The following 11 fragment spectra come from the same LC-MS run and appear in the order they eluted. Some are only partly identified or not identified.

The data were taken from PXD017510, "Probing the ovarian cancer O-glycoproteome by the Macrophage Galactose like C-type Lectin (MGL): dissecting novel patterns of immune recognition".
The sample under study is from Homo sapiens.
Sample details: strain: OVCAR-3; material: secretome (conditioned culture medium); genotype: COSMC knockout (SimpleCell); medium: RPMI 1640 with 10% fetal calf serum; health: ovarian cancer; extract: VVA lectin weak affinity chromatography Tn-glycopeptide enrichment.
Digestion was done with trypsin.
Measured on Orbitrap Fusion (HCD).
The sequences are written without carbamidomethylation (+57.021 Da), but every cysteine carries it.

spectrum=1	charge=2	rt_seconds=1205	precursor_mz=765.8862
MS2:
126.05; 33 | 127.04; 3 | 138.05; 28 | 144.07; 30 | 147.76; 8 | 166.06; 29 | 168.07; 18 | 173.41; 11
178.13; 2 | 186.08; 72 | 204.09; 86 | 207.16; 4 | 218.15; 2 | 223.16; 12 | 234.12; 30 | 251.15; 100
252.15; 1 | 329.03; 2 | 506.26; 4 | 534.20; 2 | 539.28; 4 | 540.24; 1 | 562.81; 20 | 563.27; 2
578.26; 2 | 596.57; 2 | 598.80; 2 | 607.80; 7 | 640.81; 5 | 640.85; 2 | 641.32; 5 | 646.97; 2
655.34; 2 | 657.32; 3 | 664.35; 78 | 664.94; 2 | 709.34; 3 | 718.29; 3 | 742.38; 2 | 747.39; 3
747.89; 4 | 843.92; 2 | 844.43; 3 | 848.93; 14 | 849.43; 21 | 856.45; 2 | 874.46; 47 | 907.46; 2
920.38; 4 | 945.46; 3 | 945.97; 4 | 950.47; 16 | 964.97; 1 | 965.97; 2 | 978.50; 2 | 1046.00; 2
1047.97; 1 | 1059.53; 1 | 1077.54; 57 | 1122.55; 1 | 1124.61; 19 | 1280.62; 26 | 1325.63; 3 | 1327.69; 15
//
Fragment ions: 218.15 y2, 874.46 y9, 506.26 y10^2+, 251.15 b2, 907.46 b9, 978.50 b10, 856.45 y9-H2O, 223.16 a2, 138.05 HexNAc fragment, 144.07 HexNAc fragment, 168.07 HexNAc-2H2O, 186.08 HexNAc-H2O, 204.09 HexNAc, 562.81 Y0^2+, 664.35 Y1^2+, 1124.61 Y0, 1327.69 Y1
Leading candidate: IHPSSNTAVAK + O-linked sugar of composition HexNAc2 (+406.159 Da) (site open) - 90%

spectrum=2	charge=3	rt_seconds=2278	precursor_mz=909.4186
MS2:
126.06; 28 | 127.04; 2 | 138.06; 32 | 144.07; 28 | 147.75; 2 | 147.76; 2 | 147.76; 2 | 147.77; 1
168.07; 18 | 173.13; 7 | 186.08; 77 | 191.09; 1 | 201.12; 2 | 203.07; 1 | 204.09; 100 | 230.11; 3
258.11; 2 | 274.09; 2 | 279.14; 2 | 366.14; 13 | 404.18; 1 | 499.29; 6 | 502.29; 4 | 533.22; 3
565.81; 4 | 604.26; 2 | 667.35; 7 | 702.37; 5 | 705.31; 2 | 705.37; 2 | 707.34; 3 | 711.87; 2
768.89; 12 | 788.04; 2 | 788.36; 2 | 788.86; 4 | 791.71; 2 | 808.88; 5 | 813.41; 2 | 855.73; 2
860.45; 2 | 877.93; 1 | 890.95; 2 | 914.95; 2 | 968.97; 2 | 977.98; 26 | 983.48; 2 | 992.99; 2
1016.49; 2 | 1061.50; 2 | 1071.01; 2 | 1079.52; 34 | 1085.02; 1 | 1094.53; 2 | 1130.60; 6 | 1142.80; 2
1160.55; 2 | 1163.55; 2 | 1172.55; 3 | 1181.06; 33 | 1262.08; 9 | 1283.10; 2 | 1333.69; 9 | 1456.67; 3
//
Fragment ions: no ion series assigned
Leading candidate: unknown

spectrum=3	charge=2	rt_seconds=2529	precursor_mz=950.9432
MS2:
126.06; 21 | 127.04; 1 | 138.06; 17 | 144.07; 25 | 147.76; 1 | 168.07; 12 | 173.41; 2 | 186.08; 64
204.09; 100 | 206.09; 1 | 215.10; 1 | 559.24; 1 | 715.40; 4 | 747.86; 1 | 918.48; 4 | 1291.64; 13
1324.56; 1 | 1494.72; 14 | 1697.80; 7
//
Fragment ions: no ion series assigned
Leading candidate: none found

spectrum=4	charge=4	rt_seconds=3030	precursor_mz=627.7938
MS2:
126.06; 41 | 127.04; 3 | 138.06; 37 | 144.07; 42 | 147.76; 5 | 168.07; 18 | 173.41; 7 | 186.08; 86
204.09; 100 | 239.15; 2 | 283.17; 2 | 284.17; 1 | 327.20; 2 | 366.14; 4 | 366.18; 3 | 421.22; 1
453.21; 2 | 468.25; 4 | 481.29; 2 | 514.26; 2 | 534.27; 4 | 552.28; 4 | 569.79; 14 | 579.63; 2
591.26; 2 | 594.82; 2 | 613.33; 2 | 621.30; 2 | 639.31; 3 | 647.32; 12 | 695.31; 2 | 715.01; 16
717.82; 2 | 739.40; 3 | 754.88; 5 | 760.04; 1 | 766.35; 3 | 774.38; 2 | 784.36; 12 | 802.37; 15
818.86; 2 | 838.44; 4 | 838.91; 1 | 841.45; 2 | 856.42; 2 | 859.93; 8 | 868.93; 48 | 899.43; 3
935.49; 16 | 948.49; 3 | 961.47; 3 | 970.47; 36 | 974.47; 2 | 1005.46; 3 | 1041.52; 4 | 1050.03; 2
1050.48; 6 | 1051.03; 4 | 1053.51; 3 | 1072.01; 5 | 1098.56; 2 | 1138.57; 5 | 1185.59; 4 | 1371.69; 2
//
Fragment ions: 284.17 y2, 514.26 y4, 613.33 y5, 838.44 y8, 935.49 y9, 468.25 y9^2+, 1098.56 y10, 1185.59 y11, 1371.69 y13, 754.88 y14^2+, 366.18 b3, 453.21 b4, 552.28 b5, 639.31 b6, 802.37 b7, 899.43 b8, 534.27 b5-H2O, 621.30 b6-H2O, 784.36 b7-H2O, 774.38 a7, 138.06 HexNAc fragment, 144.07 HexNAc fragment, 168.07 HexNAc-2H2O, 186.08 HexNAc-H2O, 204.09 HexNAc, 366.14 HexHexNAc, 579.63 Y0^3+, 647.32 Y1^3+, 868.93 Y0^2+, 970.47 Y1^2+
Leading candidate: IDHSVSYPPGAVTEHK, carrying O-linked sugar of composition HexNAc3Hex1 (+771.291 Da) at an undetermined site - 90%

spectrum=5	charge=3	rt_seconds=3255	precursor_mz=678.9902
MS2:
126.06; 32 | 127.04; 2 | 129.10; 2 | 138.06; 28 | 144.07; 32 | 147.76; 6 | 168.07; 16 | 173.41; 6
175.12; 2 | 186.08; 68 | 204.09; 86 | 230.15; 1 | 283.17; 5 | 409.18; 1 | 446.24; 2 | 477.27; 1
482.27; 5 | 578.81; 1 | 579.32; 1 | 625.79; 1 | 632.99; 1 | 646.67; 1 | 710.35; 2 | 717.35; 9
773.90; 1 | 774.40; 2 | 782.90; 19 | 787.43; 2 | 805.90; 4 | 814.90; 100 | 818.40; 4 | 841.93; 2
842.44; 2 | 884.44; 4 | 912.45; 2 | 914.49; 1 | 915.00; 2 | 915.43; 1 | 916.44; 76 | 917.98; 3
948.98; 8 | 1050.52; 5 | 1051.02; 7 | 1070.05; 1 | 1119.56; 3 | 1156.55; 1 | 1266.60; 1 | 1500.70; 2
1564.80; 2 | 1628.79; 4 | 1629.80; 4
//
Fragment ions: 175.12 y1, 717.35 y6, 818.40 y7, 1119.56 y10, 1266.60 y11, 1500.70 y13, 710.35 b6, 912.45 b8, 446.24 b4-CH4SO, 138.06 HexNAc fragment, 144.07 HexNAc fragment, 168.07 HexNAc-2H2O, 186.08 HexNAc-H2O, 204.09 HexNAc, 814.90 Y0^2+, 916.44 Y1^2+, 1628.79 Y0, 1629.80 Y0 13C
Leading candidate: KSFM(ox)SLTTPTQSER, carrying O-linked sugar of composition HexNAc2 (+406.159 Da) at an undetermined site - 90%

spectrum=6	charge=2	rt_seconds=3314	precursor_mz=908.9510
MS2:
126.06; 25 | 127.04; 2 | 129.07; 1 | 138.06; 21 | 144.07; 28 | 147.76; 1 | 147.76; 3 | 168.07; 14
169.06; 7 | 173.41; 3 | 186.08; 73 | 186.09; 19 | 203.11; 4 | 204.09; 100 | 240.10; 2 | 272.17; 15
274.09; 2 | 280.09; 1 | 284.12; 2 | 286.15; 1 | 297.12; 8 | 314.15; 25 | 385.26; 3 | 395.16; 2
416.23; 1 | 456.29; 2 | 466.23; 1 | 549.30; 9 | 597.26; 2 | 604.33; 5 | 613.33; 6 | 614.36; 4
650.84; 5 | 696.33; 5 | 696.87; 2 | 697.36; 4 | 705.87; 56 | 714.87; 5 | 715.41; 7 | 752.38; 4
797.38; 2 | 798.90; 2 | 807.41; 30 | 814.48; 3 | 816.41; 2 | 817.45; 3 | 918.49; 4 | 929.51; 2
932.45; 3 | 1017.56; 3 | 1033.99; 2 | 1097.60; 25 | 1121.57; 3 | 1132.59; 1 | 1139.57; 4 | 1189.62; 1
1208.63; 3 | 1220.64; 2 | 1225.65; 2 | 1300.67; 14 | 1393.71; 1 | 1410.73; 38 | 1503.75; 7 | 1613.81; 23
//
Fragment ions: 272.17 y2, 385.26 y3, 456.29 y4, 614.36 y6, 715.41 y7, 814.48 y8, 929.51 y9, 1097.60 y11, 549.30 y11^2+, 1225.65 y12, 613.33 y12^2+, 186.09 b2, 314.15 b3, 597.26 b6, 696.33 b7, 797.38 b8, 1139.57 b12, 1208.63 y12-NH3, 604.33 y12-H2O^2+, 169.06 b2-NH3, 297.12 b3-NH3, 1121.57 b12-H2O, 286.15 a3, 138.06 HexNAc fragment, 144.07 HexNAc fragment, 168.07 HexNAc-2H2O, 186.08 HexNAc-H2O, 204.09 HexNAc, 705.87 Y0^2+, 807.41 Y1^2+, 1410.73 Y0, 1613.81 Y1, 284.12 int PAD
Leading candidate: GQQPADVTGTALPR plus O-linked sugar of composition HexNAc2 (+406.159 Da), site not determined - 90%

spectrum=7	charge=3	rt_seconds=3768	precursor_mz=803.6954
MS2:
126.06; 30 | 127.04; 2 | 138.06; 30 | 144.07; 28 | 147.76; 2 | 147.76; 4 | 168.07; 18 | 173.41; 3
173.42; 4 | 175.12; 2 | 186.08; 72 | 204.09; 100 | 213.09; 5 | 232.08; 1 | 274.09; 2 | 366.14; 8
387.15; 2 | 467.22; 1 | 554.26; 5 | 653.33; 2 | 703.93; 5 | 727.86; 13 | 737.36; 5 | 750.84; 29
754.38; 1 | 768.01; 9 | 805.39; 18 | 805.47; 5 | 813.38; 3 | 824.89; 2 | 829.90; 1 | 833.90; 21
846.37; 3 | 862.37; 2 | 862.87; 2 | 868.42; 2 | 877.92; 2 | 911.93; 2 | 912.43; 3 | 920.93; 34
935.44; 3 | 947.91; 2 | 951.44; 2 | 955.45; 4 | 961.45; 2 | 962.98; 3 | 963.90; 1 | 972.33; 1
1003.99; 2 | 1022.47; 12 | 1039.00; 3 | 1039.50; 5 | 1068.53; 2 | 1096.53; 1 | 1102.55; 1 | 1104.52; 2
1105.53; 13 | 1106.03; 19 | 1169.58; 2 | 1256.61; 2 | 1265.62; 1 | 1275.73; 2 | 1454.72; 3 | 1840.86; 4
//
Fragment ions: 175.12 y1, 467.22 y3, 554.26 y4, 653.33 y5, 754.38 y6, 868.42 y7, 955.45 y8, 1068.53 y9, 1169.58 y10, 1256.61 y11, 1454.72 y13, 727.86 y13^2+, 833.90 y15^2+, 387.15 b4, 824.89 y15-H2O^2+, 138.06 HexNAc fragment, 144.07 HexNAc fragment, 168.07 HexNAc-2H2O, 186.08 HexNAc-H2O, 204.09 HexNAc, 366.14 HexHexNAc, 920.93 Y0^2+, 1022.47 Y1^2+, 1840.86 Y0, 213.09 int PD
Leading candidate: SSPDPTSTLSNTVSYER plus O-linked sugar of composition HexNAc2Hex1 (+568.212 Da), site not determined - 90%

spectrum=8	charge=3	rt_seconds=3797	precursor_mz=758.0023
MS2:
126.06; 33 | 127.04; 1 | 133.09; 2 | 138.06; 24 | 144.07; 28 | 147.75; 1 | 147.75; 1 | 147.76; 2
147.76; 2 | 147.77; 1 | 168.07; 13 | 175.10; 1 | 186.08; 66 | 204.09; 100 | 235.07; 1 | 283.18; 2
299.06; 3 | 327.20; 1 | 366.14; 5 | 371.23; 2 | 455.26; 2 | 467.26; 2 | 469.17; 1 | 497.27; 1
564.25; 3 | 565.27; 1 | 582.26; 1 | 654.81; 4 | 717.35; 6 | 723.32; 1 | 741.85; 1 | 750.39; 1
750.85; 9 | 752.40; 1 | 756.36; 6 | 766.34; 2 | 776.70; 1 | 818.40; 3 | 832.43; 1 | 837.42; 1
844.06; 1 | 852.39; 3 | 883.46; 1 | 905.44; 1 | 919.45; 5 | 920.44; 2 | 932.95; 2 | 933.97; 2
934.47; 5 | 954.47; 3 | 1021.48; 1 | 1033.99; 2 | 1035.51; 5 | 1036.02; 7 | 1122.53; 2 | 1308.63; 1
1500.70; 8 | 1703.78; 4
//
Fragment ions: no ion series assigned
Leading candidate: no reliable match

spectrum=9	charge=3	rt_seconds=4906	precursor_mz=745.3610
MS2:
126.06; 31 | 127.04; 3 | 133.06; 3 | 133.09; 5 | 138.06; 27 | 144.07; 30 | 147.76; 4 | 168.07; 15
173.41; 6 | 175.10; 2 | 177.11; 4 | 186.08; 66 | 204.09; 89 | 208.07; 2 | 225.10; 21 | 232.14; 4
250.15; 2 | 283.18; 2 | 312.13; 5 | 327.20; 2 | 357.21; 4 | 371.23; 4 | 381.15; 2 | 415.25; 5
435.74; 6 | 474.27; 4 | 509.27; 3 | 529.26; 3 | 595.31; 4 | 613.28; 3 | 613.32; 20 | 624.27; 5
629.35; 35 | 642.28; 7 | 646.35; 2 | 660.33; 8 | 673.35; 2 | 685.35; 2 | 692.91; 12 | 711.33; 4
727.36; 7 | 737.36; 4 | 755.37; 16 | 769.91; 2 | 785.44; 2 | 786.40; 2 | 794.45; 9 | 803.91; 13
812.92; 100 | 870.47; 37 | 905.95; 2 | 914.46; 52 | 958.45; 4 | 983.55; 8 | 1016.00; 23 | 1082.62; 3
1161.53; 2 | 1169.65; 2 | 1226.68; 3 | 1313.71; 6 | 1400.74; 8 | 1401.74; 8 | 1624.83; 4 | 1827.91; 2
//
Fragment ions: 232.14 y2, 474.27 y4, 660.33 y6, 870.47 y8, 435.74 y8^2+, 983.55 y9, 1082.62 y10, 1169.65 y11, 1226.68 y12, 1313.71 y13, 1400.74 y14, 225.10 b2, 312.13 b3, 642.28 b7, 755.37 b8, 381.15 b4-H2O, 624.27 b7-H2O, 737.36 b8-H2O, 138.06 HexNAc fragment, 144.07 HexNAc fragment, 168.07 HexNAc-2H2O, 186.08 HexNAc-H2O, 204.09 HexNAc, 812.92 Y0^2+, 914.46 Y1^2+, 1624.83 Y0, 1827.91 Y1, 357.21 int GSVL, 1401.74 y14 13C
Leading candidate: SHSSGSVLPLGELEGR plus O-linked sugar of composition HexNAc3 (+609.238 Da), site not determined - 90%

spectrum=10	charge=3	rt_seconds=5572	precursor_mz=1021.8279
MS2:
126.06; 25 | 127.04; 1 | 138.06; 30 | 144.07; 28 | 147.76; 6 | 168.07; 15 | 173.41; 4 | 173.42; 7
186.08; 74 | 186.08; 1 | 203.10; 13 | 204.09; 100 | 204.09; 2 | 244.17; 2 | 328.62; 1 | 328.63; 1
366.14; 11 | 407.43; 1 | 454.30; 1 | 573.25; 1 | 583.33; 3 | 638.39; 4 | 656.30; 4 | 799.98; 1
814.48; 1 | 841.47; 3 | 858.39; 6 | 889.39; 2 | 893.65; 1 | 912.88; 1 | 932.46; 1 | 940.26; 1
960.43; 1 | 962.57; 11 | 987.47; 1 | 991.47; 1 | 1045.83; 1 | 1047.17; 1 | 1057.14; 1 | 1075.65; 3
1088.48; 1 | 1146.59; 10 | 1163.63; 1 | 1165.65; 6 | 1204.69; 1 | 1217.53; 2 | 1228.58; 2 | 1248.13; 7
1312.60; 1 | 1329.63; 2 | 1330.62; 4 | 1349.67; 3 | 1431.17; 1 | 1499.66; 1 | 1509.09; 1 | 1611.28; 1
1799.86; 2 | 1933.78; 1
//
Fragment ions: 244.17 y2, 454.30 y4, 638.39 y6, 962.57 y9, 1075.65 y10, 1204.69 y11, 573.25 b6, 889.39 b9, 960.43 b10, 1088.48 b11, 1217.53 b12, 1330.62 b13, 1312.60 b13-H2O, 138.06 HexNAc fragment, 144.07 HexNAc fragment, 168.07 HexNAc-2H2O, 186.08 HexNAc-H2O, 204.09 HexNAc, 366.14 HexHexNAc, 1146.59 Y0^2+, 1248.13 Y1^2+
Leading candidate: AGSIEDTSQAQELPNLPSPLPK with O-linked sugar of composition HexNAc3Hex1 (+771.291 Da) (unlocalised) - 90%

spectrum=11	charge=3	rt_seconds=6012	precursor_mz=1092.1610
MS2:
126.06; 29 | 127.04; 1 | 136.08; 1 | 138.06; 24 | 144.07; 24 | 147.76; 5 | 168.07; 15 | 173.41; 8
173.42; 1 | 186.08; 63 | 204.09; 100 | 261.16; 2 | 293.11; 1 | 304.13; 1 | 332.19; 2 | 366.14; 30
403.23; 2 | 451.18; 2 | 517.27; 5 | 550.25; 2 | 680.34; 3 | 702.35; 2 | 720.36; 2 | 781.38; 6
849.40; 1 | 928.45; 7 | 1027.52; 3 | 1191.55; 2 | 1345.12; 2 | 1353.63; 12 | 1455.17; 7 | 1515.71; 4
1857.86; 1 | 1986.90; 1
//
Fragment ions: 261.16 y2, 332.19 y3, 403.23 y4, 517.27 y5, 680.34 y6, 781.38 y7, 928.45 y8, 1027.52 y9, 1515.71 y14, 1857.86 y17, 1986.90 y18, 451.18 b4, 550.25 b5, 720.36 b7, 849.40 b8, 1191.55 b11, 304.13 b3-H2O, 702.35 b7-H2O, 138.06 HexNAc fragment, 144.07 HexNAc fragment, 168.07 HexNAc-2H2O, 186.08 HexNAc-H2O, 204.09 HexNAc, 366.14 HexHexNAc, 1455.17 Y1^2+, 293.11 int YE, 136.08 Imm-Y
Leading candidate: GTYEVGLEDNIGSNTEVFTYNAANK and O-linked sugar of composition HexNAc2Hex1 (+568.212 Da), position not fixed by the fragments - 90%